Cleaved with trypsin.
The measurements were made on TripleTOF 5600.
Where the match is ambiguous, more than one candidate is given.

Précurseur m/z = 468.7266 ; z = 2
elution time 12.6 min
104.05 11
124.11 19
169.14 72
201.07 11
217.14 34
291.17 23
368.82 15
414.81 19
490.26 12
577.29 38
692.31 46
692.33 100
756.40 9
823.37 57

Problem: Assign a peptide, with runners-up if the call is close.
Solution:
- LMDSAGASGK	99%

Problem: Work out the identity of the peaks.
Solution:
823.37 y9
692.31 y8
577.29 y7
217.14 a2
291.17 y3
490.26 y6
104.05 immonium M